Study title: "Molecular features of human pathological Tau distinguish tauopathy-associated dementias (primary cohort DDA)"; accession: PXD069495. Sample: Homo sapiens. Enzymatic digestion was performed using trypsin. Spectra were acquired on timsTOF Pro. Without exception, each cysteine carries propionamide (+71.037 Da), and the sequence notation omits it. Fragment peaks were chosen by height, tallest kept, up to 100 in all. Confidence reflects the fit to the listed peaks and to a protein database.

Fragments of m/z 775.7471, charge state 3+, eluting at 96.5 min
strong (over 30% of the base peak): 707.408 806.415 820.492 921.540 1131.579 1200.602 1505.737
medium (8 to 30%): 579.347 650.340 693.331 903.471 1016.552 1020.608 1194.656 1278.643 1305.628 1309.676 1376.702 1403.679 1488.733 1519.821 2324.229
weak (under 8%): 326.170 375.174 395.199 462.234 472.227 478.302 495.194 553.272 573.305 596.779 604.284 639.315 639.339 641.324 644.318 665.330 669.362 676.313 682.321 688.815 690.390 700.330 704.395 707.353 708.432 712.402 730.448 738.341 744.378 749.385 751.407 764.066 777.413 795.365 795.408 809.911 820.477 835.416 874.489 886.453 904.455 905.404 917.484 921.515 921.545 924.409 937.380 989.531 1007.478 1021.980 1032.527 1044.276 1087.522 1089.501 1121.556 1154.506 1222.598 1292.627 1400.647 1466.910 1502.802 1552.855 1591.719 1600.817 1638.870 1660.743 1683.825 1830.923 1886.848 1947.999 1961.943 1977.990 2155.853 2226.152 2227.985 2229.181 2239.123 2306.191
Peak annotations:
478.302 y4
579.347 y5 +T
707.408 y6 +Q
820.492 y7 +L
921.540 y8 +T
1020.608 y9 +V
1194.656 y10 +C
1309.676 y11 +D
1519.821 y13 +PL
2226.152 y20
693.331 b7
806.415 b8 +L
903.471 b9 +P
1016.552 b10 +L
1131.579 b11 +D
1305.628 b12 +C
1505.737 b14 +VT
809.911 b15 2+ +L
1502.802 y13-NH3
751.407 y13-H2O 2+
395.199 b8-NH3 2+
1600.817 b15-H2O
1977.990 b18-NH3
326.170 internal PLD
700.330 internal PLDCVT
Proposed peptide: VGADNHVLPLDCVTLQTFLAK (confident, 99%)
Molecular formula: C104H169N27O31S | Precursor error: -0.2 ppm | Explained intensity: 57% | Cleavages seen: 12 of 20 | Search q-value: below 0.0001 | Source protein: Glycogen debranching enzyme (AGL, P35573) | Protein positions: 115-135 | Organism: Homo sapiens